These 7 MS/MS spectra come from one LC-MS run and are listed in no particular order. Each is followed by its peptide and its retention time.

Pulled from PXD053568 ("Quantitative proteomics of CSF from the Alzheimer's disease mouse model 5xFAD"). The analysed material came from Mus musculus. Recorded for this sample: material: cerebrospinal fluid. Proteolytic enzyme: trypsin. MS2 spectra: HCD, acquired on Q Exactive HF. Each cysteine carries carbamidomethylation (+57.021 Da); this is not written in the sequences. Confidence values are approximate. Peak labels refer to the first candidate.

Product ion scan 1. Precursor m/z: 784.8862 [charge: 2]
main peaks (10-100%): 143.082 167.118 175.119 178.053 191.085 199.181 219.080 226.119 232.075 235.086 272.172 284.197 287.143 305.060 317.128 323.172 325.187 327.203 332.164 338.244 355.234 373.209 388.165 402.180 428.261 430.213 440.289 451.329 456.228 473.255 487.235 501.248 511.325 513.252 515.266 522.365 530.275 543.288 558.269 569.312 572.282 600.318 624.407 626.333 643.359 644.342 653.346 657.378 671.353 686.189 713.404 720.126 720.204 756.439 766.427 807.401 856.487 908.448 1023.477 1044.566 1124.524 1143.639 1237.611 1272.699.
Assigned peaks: {"175.12": "y1", "272.17": "y2", "428.26": "y4", "543.29": "y5", "644.34": "y6", "807.40": "y7", "908.45": "y8", "1023.48": "y9", "1124.52": "y10", "1237.61": "y11", "219.08": "b2", "332.16": "b3", "626.33": "y6-H2O", "191.09": "a2"}
Best candidate: SMLITDTYTN(+0.98)GVPR [99%]
Elution time: 72.7 minutes

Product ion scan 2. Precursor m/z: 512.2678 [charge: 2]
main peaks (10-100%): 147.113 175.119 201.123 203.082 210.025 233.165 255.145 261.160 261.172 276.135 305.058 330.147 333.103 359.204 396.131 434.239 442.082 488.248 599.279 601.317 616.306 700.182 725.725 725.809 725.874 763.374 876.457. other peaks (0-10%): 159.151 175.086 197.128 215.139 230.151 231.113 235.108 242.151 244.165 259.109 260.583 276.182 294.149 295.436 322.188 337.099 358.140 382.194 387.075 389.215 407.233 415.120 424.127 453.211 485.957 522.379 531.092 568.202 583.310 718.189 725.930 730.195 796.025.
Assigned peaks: {"175.12": "y1", "359.20": "y3", "488.25": "y4", "616.31": "y5", "763.37": "y6", "382.19": "y6^2+", "876.46": "y7", "261.16": "b2", "255.15": "y2-NH3", "599.28": "y5-NH3", "233.17": "a2"}
Best candidate: FLFQESPR [99%]
Elution time: 63.7 minutes

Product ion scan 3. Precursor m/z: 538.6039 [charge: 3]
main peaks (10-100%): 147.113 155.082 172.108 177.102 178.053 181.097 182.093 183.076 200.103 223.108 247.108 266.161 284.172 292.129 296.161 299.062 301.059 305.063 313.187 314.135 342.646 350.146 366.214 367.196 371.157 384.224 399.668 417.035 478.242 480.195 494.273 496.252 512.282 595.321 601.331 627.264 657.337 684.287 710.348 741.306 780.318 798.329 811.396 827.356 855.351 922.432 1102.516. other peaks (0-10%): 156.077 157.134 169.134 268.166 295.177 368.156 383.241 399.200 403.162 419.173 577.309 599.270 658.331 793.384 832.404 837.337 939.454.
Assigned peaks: {"147.11": "y1", "284.17": "y2", "399.20": "y3", "496.25": "y4", "595.32": "y5", "710.35": "y6", "811.40": "y7", "939.45": "y8", "1102.52": "y9", "200.10": "b2", "313.19": "b3", "384.22": "b4", "512.28": "b5", "266.16": "y2-H2O", "478.24": "y4-H2O", "577.31": "y5-H2O", "793.38": "y7-H2O", "922.43": "y8-NH3", "182.09": "b2-H2O", "183.08": "b2-NH3", "295.18": "b3-H2O", "296.16": "b3-NH3", "366.21": "b4-H2O", "367.20": "b4-NH3", "494.27": "b5-H2O", "657.34": "b6-H2O", "172.11": "a2", "292.13": "int QY", "350.15": "int PDH"}
Best candidate: QALAQYQTDVPDHK [99%]
Elution time: 41.5 minutes

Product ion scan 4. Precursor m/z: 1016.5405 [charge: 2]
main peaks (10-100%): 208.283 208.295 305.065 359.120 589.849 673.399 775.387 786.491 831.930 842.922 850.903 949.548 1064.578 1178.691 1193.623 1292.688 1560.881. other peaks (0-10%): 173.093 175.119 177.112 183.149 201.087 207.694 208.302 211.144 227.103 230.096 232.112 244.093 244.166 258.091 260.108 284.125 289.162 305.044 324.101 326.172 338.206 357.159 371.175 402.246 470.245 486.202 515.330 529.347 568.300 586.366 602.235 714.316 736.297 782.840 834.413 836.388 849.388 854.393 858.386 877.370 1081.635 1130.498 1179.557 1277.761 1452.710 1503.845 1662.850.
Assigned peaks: {"175.12": "y1", "529.35": "y5", "1081.64": "y10", "1178.69": "y11", "589.85": "y11^2+", "1277.76": "y12", "1503.85": "y14", "1560.88": "y15", "244.09": "b2", "359.12": "b3", "854.39": "b8", "284.13": "int GPE", "326.17": "int PEV"}
Best candidate: DQDLGPEVPPENVLGALLR [99%]
Elution time: 113.5 minutes

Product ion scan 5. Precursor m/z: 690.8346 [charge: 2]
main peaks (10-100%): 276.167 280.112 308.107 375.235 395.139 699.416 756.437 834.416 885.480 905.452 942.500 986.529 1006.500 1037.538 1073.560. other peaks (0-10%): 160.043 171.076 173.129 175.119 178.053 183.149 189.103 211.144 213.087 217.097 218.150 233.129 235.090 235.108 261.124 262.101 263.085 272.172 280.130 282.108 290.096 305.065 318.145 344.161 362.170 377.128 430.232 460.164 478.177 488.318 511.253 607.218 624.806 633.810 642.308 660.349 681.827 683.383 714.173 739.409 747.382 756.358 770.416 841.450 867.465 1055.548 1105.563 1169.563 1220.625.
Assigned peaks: {"175.12": "y1", "276.17": "y2", "375.24": "y3", "488.32": "y4", "699.42": "y6", "756.44": "y7", "885.48": "y8", "986.53": "y9", "1073.56": "y10", "1220.63": "y11", "308.11": "b2", "395.14": "b3", "739.41": "y7-NH3", "867.47": "y8-H2O", "1055.55": "y10-H2O", "290.10": "b2-H2O", "377.13": "b3-H2O", "478.18": "b4-H2O", "607.22": "b5-H2O", "280.11": "a2", "681.83": "parent-H2O^2+", "217.10": "int FS-H2O", "235.11": "int FS"}
Best candidate: CFSTEGPNLVTR [99%]
Elution time: 57.1 minutes

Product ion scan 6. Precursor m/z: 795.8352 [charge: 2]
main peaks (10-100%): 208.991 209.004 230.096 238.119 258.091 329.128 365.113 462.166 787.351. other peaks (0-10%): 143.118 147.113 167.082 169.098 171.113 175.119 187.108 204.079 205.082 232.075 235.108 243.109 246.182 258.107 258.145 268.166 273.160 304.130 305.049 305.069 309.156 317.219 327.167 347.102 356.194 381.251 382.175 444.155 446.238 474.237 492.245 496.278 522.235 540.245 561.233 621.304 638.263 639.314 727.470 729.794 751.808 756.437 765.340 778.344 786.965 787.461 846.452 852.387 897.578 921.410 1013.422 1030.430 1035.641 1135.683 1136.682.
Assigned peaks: {"205.08": "y2", "365.11": "y3", "462.17": "y4", "561.23": "y5", "171.11": "b2", "258.15": "b3", "492.25": "b5", "639.31": "b6", "1030.43": "b10", "347.10": "y3-H2O", "444.16": "y4-H2O", "327.17": "b4-H2O", "474.24": "b5-H2O", "621.30": "b6-H2O", "852.39": "b9-H2O", "143.12": "a2", "329.13": "int PCA", "382.18": "int SFF"}
Best candidate: AVSSFFSGSCVPCAD [99%]
Elution time: 83.7 minutes

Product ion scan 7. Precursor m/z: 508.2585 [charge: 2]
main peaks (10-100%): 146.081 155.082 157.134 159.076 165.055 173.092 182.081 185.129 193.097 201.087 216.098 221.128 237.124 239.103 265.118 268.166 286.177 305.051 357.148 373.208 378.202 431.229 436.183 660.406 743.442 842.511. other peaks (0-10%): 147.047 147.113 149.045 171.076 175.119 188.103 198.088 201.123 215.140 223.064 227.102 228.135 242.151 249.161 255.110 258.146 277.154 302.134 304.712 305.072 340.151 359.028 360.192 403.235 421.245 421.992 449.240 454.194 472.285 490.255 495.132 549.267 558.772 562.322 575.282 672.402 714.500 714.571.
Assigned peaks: {"182.08": "y1", "239.10": "y2", "340.15": "y3", "454.19": "y4", "185.13": "b2", "286.18": "b3", "449.24": "b4", "562.32": "b5", "436.18": "y4-H2O", "549.27": "y5-H2O", "268.17": "b3-H2O", "431.23": "b4-H2O", "157.13": "a2", "421.25": "a4", "360.19": "int ITY-H2O", "378.20": "int ITY"}
Best candidate: AITYLNTGY [99%]
Elution time: 72.0 minutes